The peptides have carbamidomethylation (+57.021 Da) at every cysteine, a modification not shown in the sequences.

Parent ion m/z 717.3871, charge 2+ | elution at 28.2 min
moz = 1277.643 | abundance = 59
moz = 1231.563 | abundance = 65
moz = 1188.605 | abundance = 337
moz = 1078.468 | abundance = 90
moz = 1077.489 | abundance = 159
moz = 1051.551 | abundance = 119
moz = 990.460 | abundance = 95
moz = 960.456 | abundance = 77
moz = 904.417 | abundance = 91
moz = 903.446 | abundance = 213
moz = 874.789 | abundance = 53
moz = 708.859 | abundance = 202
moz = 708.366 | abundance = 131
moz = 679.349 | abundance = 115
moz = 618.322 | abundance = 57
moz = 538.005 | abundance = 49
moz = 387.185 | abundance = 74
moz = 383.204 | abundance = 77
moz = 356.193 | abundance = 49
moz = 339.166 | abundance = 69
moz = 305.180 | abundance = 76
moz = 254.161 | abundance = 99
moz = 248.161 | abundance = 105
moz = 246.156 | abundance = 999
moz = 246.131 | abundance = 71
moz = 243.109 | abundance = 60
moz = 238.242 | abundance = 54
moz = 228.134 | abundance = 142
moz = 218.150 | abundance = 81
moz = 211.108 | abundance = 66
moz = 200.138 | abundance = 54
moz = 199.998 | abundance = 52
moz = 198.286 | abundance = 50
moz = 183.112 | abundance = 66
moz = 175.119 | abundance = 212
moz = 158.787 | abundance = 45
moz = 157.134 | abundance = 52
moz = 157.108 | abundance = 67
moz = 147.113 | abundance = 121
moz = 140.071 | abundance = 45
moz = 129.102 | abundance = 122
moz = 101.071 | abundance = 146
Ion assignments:
mz,ion
175.119,y1
246.156,y2
1051.551,y10
1277.643,y12
254.161,b2
383.204,b3
679.349,b6
1188.605,b11
157.108,y1-H2O
708.366,precursor-H2O 2+
708.859,precursor-NH3 2+
387.185,int ISDA
101.071,Imm-Q
Hits:
- RPEPAQPPISDAR: very strong
Modifications: none
Precursor error: +12.1 ppm
Matched intensity: 53%
Cleavages seen: 6 of 12
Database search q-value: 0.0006
Taxon: Mus musculus
Measured neutral mass: 1432.760 Da
Order taken from the database: P4-Q6, P7-D11

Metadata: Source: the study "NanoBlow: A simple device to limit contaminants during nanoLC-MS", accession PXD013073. Sample from Mus musculus. The study tests a simple gas-curtain device (NanoBlow) that keeps contaminant ions out of the mass spectrometer inlet during nanoLC-MS. A mouse brain tryptic digest was injected repeatedly at two peptide loads to follow contaminant build-up and peptide identifications over many injections. Experimental condition: material: brain tryptic digest; dose: 100 ng peptide injected. Peptides were generated by digestion with trypsin. For these measurements the instrument was Q Exactive and fragmentation was done by HCD.